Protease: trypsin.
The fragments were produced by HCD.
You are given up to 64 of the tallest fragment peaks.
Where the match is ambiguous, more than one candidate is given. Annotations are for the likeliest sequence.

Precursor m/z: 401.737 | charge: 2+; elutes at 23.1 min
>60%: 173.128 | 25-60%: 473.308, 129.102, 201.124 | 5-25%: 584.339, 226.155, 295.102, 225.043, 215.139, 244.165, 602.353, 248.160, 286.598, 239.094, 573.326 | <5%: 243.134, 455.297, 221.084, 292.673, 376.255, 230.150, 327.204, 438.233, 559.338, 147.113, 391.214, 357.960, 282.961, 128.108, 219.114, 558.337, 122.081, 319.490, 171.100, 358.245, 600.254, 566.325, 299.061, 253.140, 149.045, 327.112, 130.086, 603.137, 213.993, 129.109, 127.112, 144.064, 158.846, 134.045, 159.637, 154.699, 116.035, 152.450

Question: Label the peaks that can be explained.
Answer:
mz,ion
147.11,y1 +K
248.16,y2 +T
376.26,y3 +K
473.31,y4 +P
602.35,y5 +E
201.12,b2 +SL
129.10,y1-H2O
130.09,y1-NH3
230.15,y2-H2O
358.25,y3-H2O
455.30,y4-H2O
584.34,y5-H2O
292.67,y5-H2O^2+
173.13,a2
215.14,LE-CO internal
226.16,PK internal
243.13,LE internal
327.20,PKT internal

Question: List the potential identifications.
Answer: SLEPKTK (99%)

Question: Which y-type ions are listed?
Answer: y1, y2, y3, y4 and y5.